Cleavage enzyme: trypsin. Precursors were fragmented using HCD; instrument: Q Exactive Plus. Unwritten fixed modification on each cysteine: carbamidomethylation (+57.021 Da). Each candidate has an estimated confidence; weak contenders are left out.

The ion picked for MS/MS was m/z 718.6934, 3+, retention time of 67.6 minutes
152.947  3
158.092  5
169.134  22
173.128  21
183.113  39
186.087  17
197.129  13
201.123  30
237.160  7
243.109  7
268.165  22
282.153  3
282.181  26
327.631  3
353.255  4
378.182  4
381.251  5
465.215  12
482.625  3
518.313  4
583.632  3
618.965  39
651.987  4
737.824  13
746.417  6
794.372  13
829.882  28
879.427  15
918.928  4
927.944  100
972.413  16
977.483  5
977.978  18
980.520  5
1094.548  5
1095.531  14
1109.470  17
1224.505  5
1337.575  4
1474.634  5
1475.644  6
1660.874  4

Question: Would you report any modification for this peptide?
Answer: No modification to report.

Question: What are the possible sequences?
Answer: VTVPVAIHLDHGSSFESCAK
Assignment confidence: secure

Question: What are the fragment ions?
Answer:
- y3, 378.182
- y4, 465.215
- y9, 972.413
- y10, 1109.470
- y11, 1224.505
- y12, 1337.575
- y13, 1474.634
- y13++, 737.824
- y14++, 794.372
- y15++, 829.882
- y16++, 879.427
- y17++, 927.944
- y17+++, 618.965
- y18++, 977.483
- y18+++, 651.987
- b2, 201.123
- y17-H2O++, 918.928
- b2-H2O, 183.113
- b3-H2O, 282.181
- a2, 173.128
- int VP-CO, 169.134
- int VP, 197.129
- int PVA, 268.165
- int PVAI, 381.251
- int PVAIH, 518.313
- y13 13C, 1475.644